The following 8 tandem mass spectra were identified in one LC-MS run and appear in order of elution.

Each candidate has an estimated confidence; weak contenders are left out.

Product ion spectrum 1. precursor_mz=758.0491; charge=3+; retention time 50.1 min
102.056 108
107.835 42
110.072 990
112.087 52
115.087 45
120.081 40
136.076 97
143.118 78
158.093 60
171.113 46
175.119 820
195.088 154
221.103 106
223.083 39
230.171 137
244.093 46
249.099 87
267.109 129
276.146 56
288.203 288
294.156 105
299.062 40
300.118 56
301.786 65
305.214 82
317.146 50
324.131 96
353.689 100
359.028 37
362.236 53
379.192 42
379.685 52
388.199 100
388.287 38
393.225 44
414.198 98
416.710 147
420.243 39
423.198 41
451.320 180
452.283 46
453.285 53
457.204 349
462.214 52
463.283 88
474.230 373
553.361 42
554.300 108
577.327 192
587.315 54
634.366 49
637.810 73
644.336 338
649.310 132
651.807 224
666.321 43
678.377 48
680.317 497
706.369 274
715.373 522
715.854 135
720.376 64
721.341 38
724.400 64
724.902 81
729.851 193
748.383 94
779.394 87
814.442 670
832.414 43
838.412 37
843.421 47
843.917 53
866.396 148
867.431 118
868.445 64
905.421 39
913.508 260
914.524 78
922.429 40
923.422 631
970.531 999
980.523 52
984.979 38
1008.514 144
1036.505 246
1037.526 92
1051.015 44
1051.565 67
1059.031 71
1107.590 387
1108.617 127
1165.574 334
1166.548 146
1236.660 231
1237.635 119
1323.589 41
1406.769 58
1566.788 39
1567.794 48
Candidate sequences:
1. (+304.21)-GTNEC(+57.02)GIEHGVVAGLPSDR (99%)
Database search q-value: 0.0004 | Residues whose order the peaks leave open: P16-D18
Fragment ions:
E immonium 102.056
H immonium 110.072
R-NH3 immonium 112.087
int. GI-CO 143.118
y1-NH3 158.093
int. GI 171.113
y1 175.119
int. HG 195.088
int. NE 244.093
int. EH-H2O 249.099
int. EH 267.109
int. HGV 294.156
int. PSD 300.118
tag ion 305.214
int. EHG 324.131
b1 362.236
int. HGVV 393.225
int. EHGV 423.198
y4-NH3 457.204
b2 463.283
y4 474.230
y11++ 554.300
b3 577.327
y5 587.315
y6 644.336
b9++ 651.807
a4 678.377
b10++ 680.317
b4 706.369
y7 715.373
b11-NH3++ 721.341
b11++ 729.851
y8 814.442
b14++ 843.421
b14++ 13C 843.917
b5 866.396
y9 913.508
b6 923.422
y10 970.531
a7 1008.514
b7 1036.505
y11 1107.590

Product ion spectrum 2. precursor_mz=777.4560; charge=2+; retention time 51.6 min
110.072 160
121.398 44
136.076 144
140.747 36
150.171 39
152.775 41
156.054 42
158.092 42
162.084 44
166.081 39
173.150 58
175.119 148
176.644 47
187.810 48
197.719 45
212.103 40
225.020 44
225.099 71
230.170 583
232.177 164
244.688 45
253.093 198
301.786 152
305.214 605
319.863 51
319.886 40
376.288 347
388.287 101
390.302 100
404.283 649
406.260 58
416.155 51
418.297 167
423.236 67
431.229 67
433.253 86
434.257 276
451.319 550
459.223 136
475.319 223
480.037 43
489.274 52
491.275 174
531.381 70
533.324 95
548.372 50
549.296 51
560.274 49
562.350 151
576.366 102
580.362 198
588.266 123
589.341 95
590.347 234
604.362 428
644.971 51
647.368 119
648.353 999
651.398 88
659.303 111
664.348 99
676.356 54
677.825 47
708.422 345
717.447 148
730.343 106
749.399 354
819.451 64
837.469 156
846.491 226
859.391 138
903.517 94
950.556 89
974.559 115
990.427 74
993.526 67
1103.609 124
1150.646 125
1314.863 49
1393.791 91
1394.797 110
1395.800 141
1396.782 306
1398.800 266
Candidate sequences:
1. (+304.21)-VAEIEGAEK(+304.21) (99%)
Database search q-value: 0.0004 | Residues whose order the peaks leave open: none
Fragment ions:
tag ion 305.214
a1 376.288
b1 404.283
y1 451.319
b2 475.319
y2-H2O 562.350
a3 576.366
y2 580.362
b3 604.362
y3 651.398
y4 708.422
b4 717.447
y5-H2O 819.451
y5 837.469
b5 846.491
b6 903.517
y6 950.556
b7 974.559
y8 1150.646

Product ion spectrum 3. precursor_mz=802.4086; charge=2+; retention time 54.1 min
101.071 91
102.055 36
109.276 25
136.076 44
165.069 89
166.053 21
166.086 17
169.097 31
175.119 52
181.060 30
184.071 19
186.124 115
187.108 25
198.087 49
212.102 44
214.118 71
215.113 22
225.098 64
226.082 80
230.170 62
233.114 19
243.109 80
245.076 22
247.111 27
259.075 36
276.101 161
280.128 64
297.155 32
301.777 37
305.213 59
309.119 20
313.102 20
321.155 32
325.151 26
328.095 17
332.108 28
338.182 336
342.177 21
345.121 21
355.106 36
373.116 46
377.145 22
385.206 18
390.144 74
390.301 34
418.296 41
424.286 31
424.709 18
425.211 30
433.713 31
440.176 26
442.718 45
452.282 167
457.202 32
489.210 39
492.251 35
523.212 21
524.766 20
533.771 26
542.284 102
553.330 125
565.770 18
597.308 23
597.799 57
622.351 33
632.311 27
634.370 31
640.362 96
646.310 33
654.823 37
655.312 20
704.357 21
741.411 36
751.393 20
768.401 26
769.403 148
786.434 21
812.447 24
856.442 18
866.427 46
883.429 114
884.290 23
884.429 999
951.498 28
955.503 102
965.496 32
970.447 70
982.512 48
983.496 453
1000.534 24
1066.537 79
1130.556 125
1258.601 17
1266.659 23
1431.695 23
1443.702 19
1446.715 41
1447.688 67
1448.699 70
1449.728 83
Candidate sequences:
1. (+304.21)-ITDSTELSDYR (90%)
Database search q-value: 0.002 | Residues whose order the peaks leave open: T2-D3, T5-E6, L7-D9
Fragment ions:
E immonium 102.055
Y immonium 136.076
y1 175.119
tag ion 305.213
y2-NH3 321.155
y2 338.182
a1 390.301
b1 418.296
y4-NH3 523.212
b3 634.370
y7 883.429
b6 951.498
y8 970.447
b9 1266.659
Likely interfering peptide: (+304.21)-FTSEDVM(+15.99)QNVD/2 at m/z 802.87, with y2 233.114, b2 553.330, b3 640.362, b4 769.403, b5 884.429, b6 983.496, b8 1258.601

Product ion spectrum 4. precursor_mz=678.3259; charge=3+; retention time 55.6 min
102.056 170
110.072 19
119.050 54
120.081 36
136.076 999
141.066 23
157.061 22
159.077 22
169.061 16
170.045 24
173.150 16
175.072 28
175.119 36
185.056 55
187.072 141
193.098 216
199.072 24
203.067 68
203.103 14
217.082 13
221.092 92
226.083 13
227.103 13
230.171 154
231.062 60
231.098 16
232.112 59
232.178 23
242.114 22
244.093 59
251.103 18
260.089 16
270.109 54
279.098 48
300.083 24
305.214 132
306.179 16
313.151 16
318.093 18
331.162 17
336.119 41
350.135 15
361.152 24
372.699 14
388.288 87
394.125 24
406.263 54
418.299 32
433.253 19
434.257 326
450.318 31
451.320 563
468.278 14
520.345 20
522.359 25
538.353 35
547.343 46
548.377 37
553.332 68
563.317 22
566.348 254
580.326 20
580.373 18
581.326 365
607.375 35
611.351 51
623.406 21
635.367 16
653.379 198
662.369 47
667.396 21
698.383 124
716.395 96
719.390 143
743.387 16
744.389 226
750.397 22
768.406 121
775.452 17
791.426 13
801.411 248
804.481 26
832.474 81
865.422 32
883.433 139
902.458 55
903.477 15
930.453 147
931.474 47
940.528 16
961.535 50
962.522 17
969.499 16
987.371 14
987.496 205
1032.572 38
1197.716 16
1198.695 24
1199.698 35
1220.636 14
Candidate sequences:
1. (+304.21)-EFYGEGYDDSDK(+304.21) (99%)
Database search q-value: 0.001 | Residues whose order the peaks leave open: G6-Y7
Fragment ions:
E immonium 102.056
F immonium 120.081
Y immonium 136.076
int. GE-CO 159.077
int. GE-H2O 169.061
int. DS-CO 175.072
int. DS-H2O 185.056
int. GE 187.072
int. YG-CO 193.098
int. DS 203.067
int. YG 221.092
int. GEG-H2O 226.083
int. DD 231.062
int. GEG 244.093
int. YD-CO 251.103
int. YD 279.098
int. DDS-H2O 300.083
tag ion 305.214
int. DDS 318.093
int. GYD 336.119
int. YGE 350.135
int. YDD 394.125
a1 406.263
b1 434.257
y1 451.320
a2 553.332
b2-H2O 563.317
y2 566.348
b2 581.326
y3-H2O 635.367
y3 653.379
a3 716.395
b3 744.389
y4-H2O 750.397
y4 768.406
b4 801.411
y5-H2O 865.422
y5 883.433
a5 902.458
b5 930.453

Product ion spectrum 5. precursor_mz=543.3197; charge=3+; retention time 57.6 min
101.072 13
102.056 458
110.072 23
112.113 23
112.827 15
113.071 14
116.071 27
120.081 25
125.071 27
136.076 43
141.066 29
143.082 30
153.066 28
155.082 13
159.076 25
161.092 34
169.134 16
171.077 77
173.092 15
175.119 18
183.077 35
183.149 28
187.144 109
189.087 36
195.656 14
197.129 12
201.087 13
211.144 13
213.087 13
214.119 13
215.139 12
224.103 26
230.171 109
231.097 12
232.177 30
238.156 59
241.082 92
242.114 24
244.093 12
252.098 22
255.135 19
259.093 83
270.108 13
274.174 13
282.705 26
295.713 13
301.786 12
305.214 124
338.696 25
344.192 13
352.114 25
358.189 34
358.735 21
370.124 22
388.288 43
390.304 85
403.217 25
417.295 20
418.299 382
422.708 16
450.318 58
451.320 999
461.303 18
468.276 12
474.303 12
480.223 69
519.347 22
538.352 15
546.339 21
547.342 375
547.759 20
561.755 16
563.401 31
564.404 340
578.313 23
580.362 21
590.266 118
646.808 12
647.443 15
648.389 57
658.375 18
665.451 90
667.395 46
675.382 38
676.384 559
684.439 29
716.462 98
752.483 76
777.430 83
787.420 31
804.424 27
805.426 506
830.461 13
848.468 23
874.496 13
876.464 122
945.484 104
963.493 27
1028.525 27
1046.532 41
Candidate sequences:
1. (+304.21)-IEEEASTLK(+304.21) (99%)
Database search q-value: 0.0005 | Residues whose order the peaks leave open: none
Fragment ions:
E immonium 102.056
int. AS-H2O 141.066
int. AS 159.076
int. ST-CO 161.092
int. ST-H2O 171.077
int. EA-CO 173.092
int. EA-H2O 183.077
int. TL-CO 187.144
int. ST 189.087
int. TL-H2O 197.129
int. EA 201.087
int. TL 215.139
int. EE-CO 231.097
int. EE-H2O 241.082
int. EE 259.093
y2++ 282.705
tag ion 305.214
a1 390.304
b1 418.299
y1 451.320
y6-NH3++ 468.276
a2 519.347
b2 547.342
y2 564.404
y3-H2O 647.443
a3 648.389
b3-H2O 658.375
y3 665.451
b3 676.384
y4 752.483
a4 777.430
b4-H2O 787.420
b4 805.426
a5 848.468
b5 876.464
b6-H2O 945.484
b6 963.493
b7-H2O 1046.532

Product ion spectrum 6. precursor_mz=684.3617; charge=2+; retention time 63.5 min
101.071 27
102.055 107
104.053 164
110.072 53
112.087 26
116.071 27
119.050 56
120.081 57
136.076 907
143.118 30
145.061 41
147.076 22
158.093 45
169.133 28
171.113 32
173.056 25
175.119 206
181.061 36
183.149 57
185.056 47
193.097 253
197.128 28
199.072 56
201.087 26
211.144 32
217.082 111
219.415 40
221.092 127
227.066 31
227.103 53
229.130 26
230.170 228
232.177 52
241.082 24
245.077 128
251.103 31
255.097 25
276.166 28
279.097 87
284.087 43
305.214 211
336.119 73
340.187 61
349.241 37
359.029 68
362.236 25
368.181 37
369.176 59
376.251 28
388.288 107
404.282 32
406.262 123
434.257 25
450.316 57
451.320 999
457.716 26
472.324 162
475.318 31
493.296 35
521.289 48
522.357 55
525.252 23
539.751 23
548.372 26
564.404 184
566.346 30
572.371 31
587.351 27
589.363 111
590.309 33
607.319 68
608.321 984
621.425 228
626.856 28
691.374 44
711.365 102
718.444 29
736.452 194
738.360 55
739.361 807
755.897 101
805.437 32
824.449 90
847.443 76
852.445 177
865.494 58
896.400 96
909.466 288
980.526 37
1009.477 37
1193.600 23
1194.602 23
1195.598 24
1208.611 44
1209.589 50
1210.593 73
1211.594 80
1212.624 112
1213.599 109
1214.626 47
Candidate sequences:
1. (+304.21)-TDMEDLIAR (90%)
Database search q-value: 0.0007 | Residues whose order the peaks leave open: M3-E4, I7-A8
Fragment ions:
E immonium 102.055
M immonium 104.053
R-NH3 immonium 112.087
y1-NH3 158.093
y1 175.119
y2-NH3 229.130
tag ion 305.214
b1 406.262
y4 472.324
a2 493.296
b2 521.289
y5 587.351
b5 896.400
b6 1009.477
b8 1193.600
b8 13C 1194.602
b8 13C2 1195.598

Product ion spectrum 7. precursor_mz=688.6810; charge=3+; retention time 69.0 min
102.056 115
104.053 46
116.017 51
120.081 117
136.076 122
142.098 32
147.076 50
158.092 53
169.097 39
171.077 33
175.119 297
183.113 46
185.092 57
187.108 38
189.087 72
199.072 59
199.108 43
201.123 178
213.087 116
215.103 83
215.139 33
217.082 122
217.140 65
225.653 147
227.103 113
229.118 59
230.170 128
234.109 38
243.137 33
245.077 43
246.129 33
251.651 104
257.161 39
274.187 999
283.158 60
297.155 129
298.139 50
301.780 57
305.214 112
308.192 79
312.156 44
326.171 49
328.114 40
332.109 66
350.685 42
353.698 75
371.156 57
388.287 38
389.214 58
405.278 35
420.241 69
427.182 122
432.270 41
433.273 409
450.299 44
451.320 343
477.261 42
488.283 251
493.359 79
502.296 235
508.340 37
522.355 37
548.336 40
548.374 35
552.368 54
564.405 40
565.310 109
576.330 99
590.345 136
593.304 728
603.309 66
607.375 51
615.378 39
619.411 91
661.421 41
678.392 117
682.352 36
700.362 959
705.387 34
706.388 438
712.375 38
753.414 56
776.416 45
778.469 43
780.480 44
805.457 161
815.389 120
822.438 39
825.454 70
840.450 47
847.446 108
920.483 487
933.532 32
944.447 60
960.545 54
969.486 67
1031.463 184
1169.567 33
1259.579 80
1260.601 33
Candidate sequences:
1. (+304.21)-QC(+57.02)LVDLSEDPDVDVR (99%)
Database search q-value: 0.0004 | Residues whose order the peaks leave open: S7-E8
Fragment ions:
E immonium 102.056
y1-NH3 158.092
y1 175.119
int. LS-H2O 183.113
int. DP-CO 185.092
int. VD-CO 187.108
int. SE-CO 189.087
int. SE-H2O 199.072
int. LS 201.123
int. DP 213.087
int. VD 215.103
int. SE 217.082
int. DL 229.118
int. ED 245.077
y2-NH3 257.161
y2 274.187
tag ion 305.214
int. PDV 312.156
int. DPD 328.114
int. SED 332.109
y6++ 350.685
y3 389.214
a1 405.278
int. DPDV 427.182
b1 433.273
y4 488.283
a2 565.310
b2 593.304
y5 603.309
a3 678.392
y6-H2O 682.352
y6 700.362
b3 706.388
b4 805.457
y7 815.389
b5 920.483
y9 1031.463
y11 1259.579

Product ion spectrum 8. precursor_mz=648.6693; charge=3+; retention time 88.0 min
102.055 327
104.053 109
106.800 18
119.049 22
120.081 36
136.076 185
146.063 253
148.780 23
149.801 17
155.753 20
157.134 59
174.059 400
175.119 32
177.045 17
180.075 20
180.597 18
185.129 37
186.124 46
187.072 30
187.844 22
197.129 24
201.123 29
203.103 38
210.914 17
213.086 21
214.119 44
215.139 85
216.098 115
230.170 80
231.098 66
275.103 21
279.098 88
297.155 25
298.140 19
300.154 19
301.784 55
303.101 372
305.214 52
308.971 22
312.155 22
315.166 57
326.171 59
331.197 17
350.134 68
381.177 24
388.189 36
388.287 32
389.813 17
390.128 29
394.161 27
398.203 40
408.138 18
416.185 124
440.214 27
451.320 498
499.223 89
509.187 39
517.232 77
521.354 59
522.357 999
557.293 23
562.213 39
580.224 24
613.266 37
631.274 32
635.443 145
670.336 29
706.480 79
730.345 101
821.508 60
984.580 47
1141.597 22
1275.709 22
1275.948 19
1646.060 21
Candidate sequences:
1. (+42.01)-MEITNVTEYDAIAK(+304.21) (99%)
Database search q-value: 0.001 | Residues whose order the peaks leave open: T7-Y9
Fragment ions:
E immonium 102.055
M immonium 104.053
Y immonium 136.076
a1 146.063
int. AI-CO 157.134
b1 174.059
int. AI 185.129
int. NV-CO 186.124
int. DA 187.072
int. IT-H2O 197.129
int. VT 201.123
int. TE-CO 203.103
int. TE-H2O 213.086
int. NV 214.119
int. IT 215.139
int. TN 216.098
int. TE 231.098
a2 275.103
int. YD 279.098
int. TNV-H2O 297.155
int. DAI 300.154
b2 303.101
tag ion 305.214
int. TNV 315.166
int. YDA 350.134
a3 388.189
int. EYD-H2O 390.128
int. TEY 394.161
int. EYD 408.138
b3 416.185
y1 451.320
b4-H2O 499.223
int. TEYD 509.187
b4 517.232
y2 522.357
b5-H2O 613.266
b5 631.274
y3 635.443
y4 706.480
b6 730.345
y5 821.508

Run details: The analysed material came from Arabidopsis thaliana. The sample: material: seedlings; medium: MS solid medium. Enzyme: trypsin. Instrument: Q Exactive HF, HCD.